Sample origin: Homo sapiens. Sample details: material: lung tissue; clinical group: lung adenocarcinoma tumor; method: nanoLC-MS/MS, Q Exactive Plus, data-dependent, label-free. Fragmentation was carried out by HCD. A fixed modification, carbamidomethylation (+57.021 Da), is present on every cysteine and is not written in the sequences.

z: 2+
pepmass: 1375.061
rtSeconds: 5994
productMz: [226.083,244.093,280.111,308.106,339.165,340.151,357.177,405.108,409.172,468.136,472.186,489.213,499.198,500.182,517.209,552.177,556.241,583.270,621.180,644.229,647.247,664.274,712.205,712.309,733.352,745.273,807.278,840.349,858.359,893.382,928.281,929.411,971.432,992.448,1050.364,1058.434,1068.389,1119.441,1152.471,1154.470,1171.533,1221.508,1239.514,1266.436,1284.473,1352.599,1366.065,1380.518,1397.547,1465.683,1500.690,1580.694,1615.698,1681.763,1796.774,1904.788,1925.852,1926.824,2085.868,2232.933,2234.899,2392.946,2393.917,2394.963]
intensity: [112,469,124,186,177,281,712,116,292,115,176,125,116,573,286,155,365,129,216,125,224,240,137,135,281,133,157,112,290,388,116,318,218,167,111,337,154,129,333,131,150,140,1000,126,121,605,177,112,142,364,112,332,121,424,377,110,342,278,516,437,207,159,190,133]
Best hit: QDLCFCEDTDLLSCVCHTLAEY
ID confidence: 99%
Elemental formula: C114H173N29O42S4
Matched intensity: 71%
Backbone bonds with an ion: 15 of 21
Protein: Mucin-5AC (MUC5AC, P98088)
Observed mass: 2748.107 Da
Ions assigned: 226.083 b2-H2O, 244.093 b2, 280.111 int. CF-CO, 308.106 int. CF, 339.165 b3-H2O, 340.151 b3-NH3, 357.177 b3, 405.108 int. CED, 468.136 int. CFC, 489.213 a4, 499.198 b4-H2O, 500.182 b4-NH3, 517.209 b4, 552.177 int. FCED, 647.247 b5-NH3, 664.274 b5, 733.352 y6, 807.278 b6-NH3, 893.382 y7, 992.448 y8, 1050.364 b8-H2O, 1068.389 b8, 1119.441 b18-NH3^2, 1152.471 y9, 1221.508 y10-H2O, 1239.514 y10, 1266.436 b10-H2O, 1284.473 b10, 1352.599 y11, 1366.065 parent-H2O^2, 1380.518 b11-NH3, 1397.547 b11, 1465.683 y12, 1580.694 y13, 1681.763 y14, 1796.774 y15, 1925.852 y16, 2085.868 y17, 2232.933 y18, 2392.946 y19